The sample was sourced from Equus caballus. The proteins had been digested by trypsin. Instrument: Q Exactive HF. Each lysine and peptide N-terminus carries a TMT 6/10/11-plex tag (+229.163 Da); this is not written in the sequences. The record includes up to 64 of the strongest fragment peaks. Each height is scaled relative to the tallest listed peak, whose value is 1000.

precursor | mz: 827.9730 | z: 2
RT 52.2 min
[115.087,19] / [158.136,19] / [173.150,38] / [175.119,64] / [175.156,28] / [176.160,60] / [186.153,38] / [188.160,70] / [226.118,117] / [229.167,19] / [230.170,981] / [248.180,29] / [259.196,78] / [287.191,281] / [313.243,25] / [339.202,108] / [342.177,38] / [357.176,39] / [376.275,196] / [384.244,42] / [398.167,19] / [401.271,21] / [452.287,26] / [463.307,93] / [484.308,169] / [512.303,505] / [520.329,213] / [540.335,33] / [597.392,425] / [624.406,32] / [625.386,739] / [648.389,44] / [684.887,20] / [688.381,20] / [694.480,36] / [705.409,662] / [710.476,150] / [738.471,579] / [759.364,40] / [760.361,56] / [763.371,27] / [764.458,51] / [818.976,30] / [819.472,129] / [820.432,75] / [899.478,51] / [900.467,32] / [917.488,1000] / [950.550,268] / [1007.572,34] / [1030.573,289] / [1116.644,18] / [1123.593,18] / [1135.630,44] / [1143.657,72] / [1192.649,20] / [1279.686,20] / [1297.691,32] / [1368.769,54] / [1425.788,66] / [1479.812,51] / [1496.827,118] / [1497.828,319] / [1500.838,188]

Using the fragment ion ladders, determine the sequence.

The 2+ precursor at m/z 827.9730 corresponds to a neutral mass of 1653.931 Da.

y ladder, read from the C-terminal end, beginning with water plus a proton (19.018):
y1 376.275: +357.257 = K(+229.16)
y2 463.307: +87.032 = S
y3 520.329: +57.022 = G
y4 648.389: +128.060 = Q
y5 705.409: +57.020 = G
y6 820.432: +115.023 = D
y7 917.488: +97.056 = P
y8 1030.573: +113.085 = L/I
y9 1143.657: +113.084 = L/I
y11 1368.769: +225.112 = a gap (could be P + Q, in either order)
Between the last y ion and the whole peptide (MH+): 286.17 = G with the terminal +229.16

The b ladder begins at 1.007 (a proton) and is read from the N-terminus:
b1 287.191: +286.184 = G with the terminal +229.16
b2 384.244: +97.053 = P
b3 512.303: +128.059 = Q
b4 625.386: +113.083 = L/I
b5 738.471: +113.085 = L/I
b7 950.550: +212.079 = a gap (could be D + P, in either order)
b8 1007.572: +57.022 = G
b9 1135.630: +128.058 = Q
b10 1192.649: +57.019 = G
b11 1279.686: +87.037 = S
Remainder from the last b ion to MH+ minus water: 357.24 = K(+229.16)

The matched peptide reads GPQILPDGQGSK and has a calculated mass of 1653.946 Da. The masses do not tell L from I, so that choice is not read from the ladders.

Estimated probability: 0.99
Identified fragments:
- 226.118: internal PQ
- 230.170: intact tag
- 259.196: a1
- 287.191: b1
- 339.202: internal PQI
- 376.275: y1
- 384.244: b2
- 398.167: internal PDGQ
- 452.287: internal PQIL
- 463.307: y2
- 484.308: a3
- 512.303: b3
- 520.329: y3
- 597.392: a4
- 625.386: b4
- 648.389: y4
- 684.887: y11^2
- 688.381: y5-17
- 705.409: y5
- 710.476: a5
- 738.471: b5
- 818.976: parent-18^2
- 819.472: parent-17^2
- 820.432: y6
- 899.478: y7-18
- 900.467: y7-17
- 917.488: y7
- 950.550: b7
- 1007.572: b8
- 1030.573: y8
- 1135.630: b9
- 1143.657: y9
- 1192.649: b10
- 1279.686: b11
- 1368.769: y11